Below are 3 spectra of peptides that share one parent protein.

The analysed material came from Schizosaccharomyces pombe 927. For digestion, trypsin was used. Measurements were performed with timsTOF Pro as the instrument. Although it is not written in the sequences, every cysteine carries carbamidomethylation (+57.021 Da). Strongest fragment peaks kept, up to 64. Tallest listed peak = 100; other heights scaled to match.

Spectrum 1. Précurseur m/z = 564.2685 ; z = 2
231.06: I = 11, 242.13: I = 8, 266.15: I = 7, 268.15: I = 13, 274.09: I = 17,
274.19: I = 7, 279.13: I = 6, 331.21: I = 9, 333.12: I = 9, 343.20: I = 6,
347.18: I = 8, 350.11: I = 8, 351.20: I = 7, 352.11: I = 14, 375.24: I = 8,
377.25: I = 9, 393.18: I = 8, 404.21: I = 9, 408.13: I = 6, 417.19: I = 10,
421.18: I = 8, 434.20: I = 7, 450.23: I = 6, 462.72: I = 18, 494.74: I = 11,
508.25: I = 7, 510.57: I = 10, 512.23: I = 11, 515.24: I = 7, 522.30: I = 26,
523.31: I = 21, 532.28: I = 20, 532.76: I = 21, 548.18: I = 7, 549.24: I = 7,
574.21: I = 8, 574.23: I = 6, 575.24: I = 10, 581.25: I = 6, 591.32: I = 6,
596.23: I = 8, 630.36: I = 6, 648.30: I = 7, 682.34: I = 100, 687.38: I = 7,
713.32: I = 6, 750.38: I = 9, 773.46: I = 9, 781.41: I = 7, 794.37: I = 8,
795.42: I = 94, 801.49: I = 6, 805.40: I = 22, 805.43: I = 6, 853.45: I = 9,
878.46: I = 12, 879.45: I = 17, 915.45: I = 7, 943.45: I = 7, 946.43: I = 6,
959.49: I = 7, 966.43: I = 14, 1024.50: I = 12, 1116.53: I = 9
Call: NAM[+15.9949]LCFTVR - confident, 99%
Explained peaks: y2 (274.19), b3 (333.12), y3 (375.24), y7-H2O++ (462.72), y4 (522.30), p-CH4SO++ (532.28), y5 (682.34), y6 (795.42), y7-CH4SO (878.46)

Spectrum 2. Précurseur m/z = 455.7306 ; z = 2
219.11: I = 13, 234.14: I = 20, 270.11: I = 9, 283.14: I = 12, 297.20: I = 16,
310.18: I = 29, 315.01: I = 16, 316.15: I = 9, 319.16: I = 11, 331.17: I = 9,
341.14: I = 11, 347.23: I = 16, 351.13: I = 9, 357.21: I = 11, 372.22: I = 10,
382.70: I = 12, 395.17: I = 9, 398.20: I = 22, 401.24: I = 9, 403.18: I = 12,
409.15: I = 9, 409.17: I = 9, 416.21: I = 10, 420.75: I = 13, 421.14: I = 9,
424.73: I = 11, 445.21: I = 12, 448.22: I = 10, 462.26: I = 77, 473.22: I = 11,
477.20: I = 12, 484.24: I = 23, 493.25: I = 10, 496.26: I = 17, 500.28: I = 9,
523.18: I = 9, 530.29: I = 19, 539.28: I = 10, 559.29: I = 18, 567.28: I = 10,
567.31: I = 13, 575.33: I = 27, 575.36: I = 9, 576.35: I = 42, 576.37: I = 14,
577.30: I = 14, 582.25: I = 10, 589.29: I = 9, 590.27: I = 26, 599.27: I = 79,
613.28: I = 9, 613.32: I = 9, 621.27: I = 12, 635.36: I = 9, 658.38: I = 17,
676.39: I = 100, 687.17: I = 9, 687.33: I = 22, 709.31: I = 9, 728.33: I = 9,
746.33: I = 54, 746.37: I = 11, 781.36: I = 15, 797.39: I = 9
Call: SM[+15.9949]TIDLSK - confident, 99%
Explained peaks: y2 (234.14), int. DLS (316.15), y3 (347.23), y4 (462.26), int. M[+15.9949]TID (477.20), y5 (575.33), b6-CH4SO (613.32), y6-H2O (658.38), y6 (676.39), b7-H2O (746.33)

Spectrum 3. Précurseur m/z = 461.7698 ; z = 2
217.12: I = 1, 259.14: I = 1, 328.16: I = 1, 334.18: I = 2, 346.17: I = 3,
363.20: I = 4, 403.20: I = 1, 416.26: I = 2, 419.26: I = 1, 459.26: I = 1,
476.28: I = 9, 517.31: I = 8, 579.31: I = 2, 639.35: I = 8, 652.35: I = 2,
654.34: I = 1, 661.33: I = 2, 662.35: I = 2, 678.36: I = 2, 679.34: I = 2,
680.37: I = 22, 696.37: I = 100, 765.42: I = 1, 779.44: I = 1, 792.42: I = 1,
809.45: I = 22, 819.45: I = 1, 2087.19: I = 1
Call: IIGYLSTR - confident, 99%
Explained peaks: y2-NH3 (259.14), int. IGY (334.18), y3-NH3 (346.17), y3 (363.20), y4-NH3 (459.26), y4 (476.28), y5 (639.35), y6-H2O (678.36), y6-NH3 (679.34), y6 (696.37), y7-NH3 (792.42), y7 (809.45)

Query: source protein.
Meiotically up-regulated gene 190 protein (mug190, Q9USG8).

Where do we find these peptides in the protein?
SMTIDLSK (447-454), NAMLCFTVR (741-749), IIGYLSTR (945-952).

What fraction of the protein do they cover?
Residues covered: 25; residues in the protein: 1188; coverage: 2%.